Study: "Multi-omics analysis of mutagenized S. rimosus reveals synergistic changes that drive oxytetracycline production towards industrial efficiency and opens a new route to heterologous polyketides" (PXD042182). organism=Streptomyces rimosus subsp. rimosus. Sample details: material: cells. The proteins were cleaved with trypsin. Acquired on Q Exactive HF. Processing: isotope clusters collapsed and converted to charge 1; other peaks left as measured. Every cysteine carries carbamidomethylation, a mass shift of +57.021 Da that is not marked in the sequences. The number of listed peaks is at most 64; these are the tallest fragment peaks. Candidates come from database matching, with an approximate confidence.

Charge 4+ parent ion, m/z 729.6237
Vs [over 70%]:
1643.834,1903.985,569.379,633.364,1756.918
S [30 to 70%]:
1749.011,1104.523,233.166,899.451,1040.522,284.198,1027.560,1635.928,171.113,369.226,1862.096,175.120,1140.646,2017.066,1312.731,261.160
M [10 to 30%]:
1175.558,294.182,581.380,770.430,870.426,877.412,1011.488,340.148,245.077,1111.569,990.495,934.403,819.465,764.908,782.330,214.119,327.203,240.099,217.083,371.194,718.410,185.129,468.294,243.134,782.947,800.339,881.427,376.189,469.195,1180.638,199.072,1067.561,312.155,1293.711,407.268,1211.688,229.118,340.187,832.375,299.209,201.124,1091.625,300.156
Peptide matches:
1) EDLEQQGVIFLDTDTALKEHPELFK (99%)
Elemental formula: C131H203N31O44
Calculated monoisotopic mass: 2914.4600 Da
Explained intensity: 39%
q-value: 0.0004
Protein's organism: Streptomyces rimosus
Order not fixed by the main ion series: E1-D2, L3-G7, T13-D14, K18-E19, P21-E22, F24-K25
Assigned peaks: a2+ = 217.083; b2+ = 245.077; y2+ = 294.182; b3-H2O+ = 340.148; internal PEL = 340.187; internal LEQ = 371.194; internal FLD = 376.189; y3+ = 407.268; b4-H2O+ = 469.195; y5+ = 633.364; y13++ = 764.908; y6+ = 770.430; b7-H2O+ = 782.330; b7+ = 800.339; y8+ = 1027.560; y9+ = 1140.646; y10+ = 1211.688; y11+ = 1312.731; y14+ = 1643.834; y15+ = 1756.918; y16+ = 1903.985; y17+ = 2017.066